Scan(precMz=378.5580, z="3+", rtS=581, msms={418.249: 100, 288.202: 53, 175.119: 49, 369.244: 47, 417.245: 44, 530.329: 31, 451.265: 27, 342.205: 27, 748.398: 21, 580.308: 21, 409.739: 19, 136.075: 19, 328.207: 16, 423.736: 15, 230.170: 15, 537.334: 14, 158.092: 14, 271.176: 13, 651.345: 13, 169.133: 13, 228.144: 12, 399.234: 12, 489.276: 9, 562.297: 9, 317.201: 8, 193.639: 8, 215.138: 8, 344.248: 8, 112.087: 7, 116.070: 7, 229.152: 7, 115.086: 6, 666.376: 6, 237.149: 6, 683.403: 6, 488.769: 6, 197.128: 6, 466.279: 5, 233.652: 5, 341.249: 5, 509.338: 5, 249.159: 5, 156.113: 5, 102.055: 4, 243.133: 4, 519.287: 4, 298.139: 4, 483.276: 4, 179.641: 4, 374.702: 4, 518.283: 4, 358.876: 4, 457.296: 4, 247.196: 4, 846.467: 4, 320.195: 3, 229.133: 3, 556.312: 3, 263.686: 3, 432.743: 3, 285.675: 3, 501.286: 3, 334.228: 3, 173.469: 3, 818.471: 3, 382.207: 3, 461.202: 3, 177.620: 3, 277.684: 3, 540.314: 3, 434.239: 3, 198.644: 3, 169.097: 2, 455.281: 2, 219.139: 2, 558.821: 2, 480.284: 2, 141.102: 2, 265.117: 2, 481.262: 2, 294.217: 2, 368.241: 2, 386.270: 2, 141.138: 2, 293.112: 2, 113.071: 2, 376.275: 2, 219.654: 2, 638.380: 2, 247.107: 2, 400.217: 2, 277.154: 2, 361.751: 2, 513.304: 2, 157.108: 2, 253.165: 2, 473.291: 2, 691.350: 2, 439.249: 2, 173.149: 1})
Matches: {"(tmt)-RPAEYIR": 0.99}
Error: -3.0 ppm
Matched intensity: 43%
Backbone bonds with an ion: 6 of 6
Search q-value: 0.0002
Source protein: Small ribosomal subunit protein mS41 (CTHT_0061600, G0SFC9)
Position in protein: 143-149
Order not shown by the fragments: none
Ion assignments: 288.202 y2; 175.119 y1; 451.265 y3; 342.205 b4^2+; 748.398 y6; 580.308 y4; 136.075 Imm-Y; 423.736 b5^2+; 230.170 cleaved tag; 537.334 b3-17; 158.092 y1-17; 271.176 y2-17; 651.345 y5; 562.297 y4-18; 193.639 b1^2+; 112.087 Imm-R-17; 666.376 b4-17; 683.403 b4; 233.652 b2-17^2+; 102.055 Imm-E; 298.139 internal PAE; 374.702 y6^2+; 846.467 b5; 818.471 a5; 461.202 internal PAEY; 277.684 b3^2+; 434.239 y3-17; 480.284 b6^2+; 386.270 b1; 157.108 y1-18

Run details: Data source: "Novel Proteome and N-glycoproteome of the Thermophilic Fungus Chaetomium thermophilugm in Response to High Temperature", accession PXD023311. Sample from Thermochaetoides thermophila. Experimental condition: strain: CGMCC 3.17990; material: mycelium; medium: CCM medium; time: 3 days growth; temperature: 30, 50 and 55 °C mixed in one TMT set; fraction: 14. The peptides result from digestion with trypsin. Recorded with HCD fragmentation (instrument: Q Exactive Plus).